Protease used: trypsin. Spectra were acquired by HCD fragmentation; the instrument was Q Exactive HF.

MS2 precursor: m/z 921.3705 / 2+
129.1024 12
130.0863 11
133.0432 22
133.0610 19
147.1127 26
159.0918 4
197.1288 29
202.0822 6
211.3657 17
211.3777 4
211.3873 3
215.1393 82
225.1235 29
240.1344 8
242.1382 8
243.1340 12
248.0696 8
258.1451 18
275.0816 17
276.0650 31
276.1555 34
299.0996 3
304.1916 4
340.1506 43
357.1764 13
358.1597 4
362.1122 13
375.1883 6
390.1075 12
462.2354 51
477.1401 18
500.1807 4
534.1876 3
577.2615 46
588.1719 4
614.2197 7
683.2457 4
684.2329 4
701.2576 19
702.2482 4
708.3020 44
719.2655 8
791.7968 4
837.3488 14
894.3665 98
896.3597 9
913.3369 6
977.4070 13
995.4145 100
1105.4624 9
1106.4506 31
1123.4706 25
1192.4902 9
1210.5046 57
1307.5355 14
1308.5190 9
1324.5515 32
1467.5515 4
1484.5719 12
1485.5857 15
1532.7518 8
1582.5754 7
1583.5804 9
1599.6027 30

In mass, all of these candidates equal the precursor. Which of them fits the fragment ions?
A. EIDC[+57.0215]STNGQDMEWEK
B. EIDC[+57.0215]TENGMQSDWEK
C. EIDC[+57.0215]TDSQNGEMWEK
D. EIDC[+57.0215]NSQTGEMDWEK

Best fit: D
Series b and y, matched ions: 9 for A, 9 for B, 8 for C and 16 for D.

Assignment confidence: secure
Interpreted peaks:
129.10 y1-18
130.09 y1-17
133.04 imm. C(cam)
147.11 y1
159.09 imm. W
202.08 NS internal
215.14 a2
225.12 b2-18
243.13 b2
248.07 DC[+57.0215]-28 internal
258.15 y2-18
275.08 C[+57.0215]N internal
276.07 DC[+57.0215] internal
276.16 y2
340.15 b3-18
358.16 b3
362.11 C[+57.0215]NS internal
390.11 DC[+57.0215]N internal
462.24 y3
477.14 DC[+57.0215]NS internal
500.18 b4-18
577.26 y4
614.22 b5-18
701.26 b6-18
708.30 y5
719.27 b6
791.80 y13-17^2+
837.35 y6
894.37 y7
977.41 y8-18
995.41 y8
1105.46 y9-18
1106.45 y9-17
1123.47 y9
1192.49 y10-18
1210.50 y10
1324.55 y11
1467.55 y12-17
1484.57 y12
1485.59 y12 M+1
1582.58 y13-17
1583.58 y13-17 M+1
1599.60 y13